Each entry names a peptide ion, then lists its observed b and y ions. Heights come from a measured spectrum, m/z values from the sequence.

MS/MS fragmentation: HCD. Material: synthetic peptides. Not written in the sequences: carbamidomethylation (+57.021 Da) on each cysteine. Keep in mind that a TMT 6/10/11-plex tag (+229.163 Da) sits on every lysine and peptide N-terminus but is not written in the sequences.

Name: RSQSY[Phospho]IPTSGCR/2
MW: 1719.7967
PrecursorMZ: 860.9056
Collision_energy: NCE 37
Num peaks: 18
175.119 82 y1
335.150 15 y2
386.271 83 b1
392.171 36 y3
473.303 11 b2
479.203 47 y4
522.758 27 b6 2+
580.251 12 y5
601.362 24 b3
677.304 100 y6
688.394 10 b4
773.850 12 b11 2+
790.388 42 y7
931.424 18 b5
1044.508 50 b6
1120.449 13 y9
1335.540 27 y11
1546.692 11 b11

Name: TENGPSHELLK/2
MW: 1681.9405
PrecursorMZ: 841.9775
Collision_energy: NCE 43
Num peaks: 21
331.218 40 b1
376.276 100 y1
434.776 4 y5 2+
460.260 63 b2
476.738 5 b7 2+
489.360 59 y2
541.259 21 b8 2+
574.303 51 b3
602.444 50 y3
631.325 52 b4
728.378 9 b5
731.486 37 y4
815.410 42 b6
868.545 15 y5
952.469 30 b7
955.577 7 y6
1052.630 10 y7
1081.511 33 b8
1109.652 11 y8
1194.595 19 b9
1307.679 8 b10

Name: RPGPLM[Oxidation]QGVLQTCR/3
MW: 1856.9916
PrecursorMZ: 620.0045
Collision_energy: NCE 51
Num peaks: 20
168.078 13 y2 2+
175.119 100 y1
193.639 21 b1 2+
270.676 40 b3 2+
319.203 43 b4 2+
335.150 33 y2
375.745 34 b5 2+
386.271 41 b1
436.197 31 y3
449.263 11 b6 2+
540.346 8 b3
541.803 10 b8 2+
564.256 33 y4
591.337 3 b9 2+
637.398 13 b4
677.340 39 y5
750.482 15 b5
776.408 14 y6
833.430 27 y7
961.488 12 y8

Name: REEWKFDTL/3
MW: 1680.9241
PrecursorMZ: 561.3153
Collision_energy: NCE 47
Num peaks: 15
132.102 43 y1
193.639 49 b1 2+
233.150 39 y2
258.161 32 b2 2+
322.682 100 b3 2+
386.271 60 b1
415.722 18 b4 2+
515.314 25 b2
594.351 11 b5 2+
644.357 42 b3
648.837 8 y8 2+
667.885 4 b6 2+
725.398 6 b7 2+
830.436 63 b4
852.503 6 y5

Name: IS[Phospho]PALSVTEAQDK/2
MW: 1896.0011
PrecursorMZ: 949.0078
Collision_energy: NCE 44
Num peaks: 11
343.254 45 b1
376.276 100 y1
491.303 21 y2
510.253 3 b2
619.361 10 y3
678.343 2 b4
690.398 16 y4
819.441 5 y5
920.489 8 y6
1019.557 2 y7
1106.589 4 y8

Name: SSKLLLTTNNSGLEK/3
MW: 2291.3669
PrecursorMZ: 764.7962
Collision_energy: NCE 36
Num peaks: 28
317.202 10 b1
376.276 82 y1
381.250 18 b3 2+
437.792 51 b4 2+
494.334 100 b5 2+
505.318 46 y2
550.876 94 b6 2+
601.400 60 b7 2+
618.402 19 y3
651.924 26 b8 2+
675.424 58 y4
708.945 43 b9 2+
761.492 6 b3
762.456 47 y5
765.966 39 b10 2+
809.482 17 b11 2+
837.993 14 b12 2+
874.576 14 b4
876.499 36 y6
894.535 7 b13 2+
959.057 15 b14 2+
987.660 22 b5
990.542 29 y7
1091.589 29 y8
1100.744 18 b6
1192.637 36 y9
1302.840 6 b8
1305.721 28 y10

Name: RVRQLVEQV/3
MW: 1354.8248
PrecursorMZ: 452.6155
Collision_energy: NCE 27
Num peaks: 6
118.086 23 y1
246.145 3 y2
441.795 6 b5 2+
491.330 22 b6 2+
555.851 95 b7 2+
619.880 100 b8 2+

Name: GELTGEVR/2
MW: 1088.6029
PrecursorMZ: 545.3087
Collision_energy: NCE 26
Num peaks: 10
175.119 46 y1
274.187 64 y2
416.234 15 b2
529.318 8 b3
561.299 3 y5
630.366 11 b4
674.383 16 y6
687.387 9 b5
816.430 100 b6
915.498 41 b7

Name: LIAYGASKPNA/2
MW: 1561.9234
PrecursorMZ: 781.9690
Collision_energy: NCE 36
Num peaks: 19
204.098 2 y2
301.151 14 y3
343.254 100 b1
456.338 59 b2
527.375 52 b3
631.897 31 b8 2+
658.409 14 y4
690.439 21 b4
737.445 11 b10 2+
745.441 13 y5
747.460 16 b5
816.478 7 y6
818.497 15 b6
873.499 22 y7
905.529 10 b7
1036.562 15 y8
1107.600 20 y9
1220.684 10 y10
1262.787 2 b8

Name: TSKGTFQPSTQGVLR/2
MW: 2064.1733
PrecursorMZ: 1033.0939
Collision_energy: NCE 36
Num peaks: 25
175.119 100 y1
288.203 16 y2
331.218 34 b1
444.293 22 y4
572.352 17 y5
604.856 36 b7 2+
673.399 10 y6
775.508 25 b3
811.451 23 b11 2+
824.473 10 y13 2+
832.529 19 b4
839.962 60 b12 2+
857.484 97 y8
867.989 32 y14 2+
889.496 41 b13 2+
933.577 20 b5
946.038 25 b14 2+
985.543 23 y9
1080.645 28 b6
1132.611 29 y10
1208.704 97 b7
1233.659 14 y11
1290.680 51 y12
1734.970 24 y14
1891.069 15 b14

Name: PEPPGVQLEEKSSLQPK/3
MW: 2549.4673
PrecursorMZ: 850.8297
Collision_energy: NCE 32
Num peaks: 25
376.276 10 y1
456.266 100 b2
473.328 66 y2
553.318 5 b3
601.387 10 y3
623.400 15 y7 2+
687.922 15 y8 2+
707.393 2 b5
714.471 5 y4
801.503 5 y5
806.461 5 b6
808.985 2 y10 2+
831.977 22 b11 2+
873.014 5 y11 2+
875.493 10 b12 2+
888.535 10 y6
919.009 7 b13 2+
934.520 2 b7
975.551 7 b14 2+
999.585 7 y14 2+
1039.580 37 b15 2+
1047.604 7 b8
1048.112 80 y15 2+
1176.646 2 b9
1305.689 2 b10

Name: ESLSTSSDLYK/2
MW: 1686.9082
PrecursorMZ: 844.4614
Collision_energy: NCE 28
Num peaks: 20
359.213 53 b1
376.276 54 y1
446.245 24 b2
539.339 31 y2
559.329 40 b3
646.361 24 b4
652.423 100 y3
747.409 16 b5
767.450 12 y4
834.441 14 b6
854.482 18 y5
921.473 7 b7
941.514 19 y6
1036.500 71 b8
1042.562 16 y7
1129.594 29 y8
1149.584 16 b9
1242.678 8 y9
1312.647 15 b10
1329.710 23 y10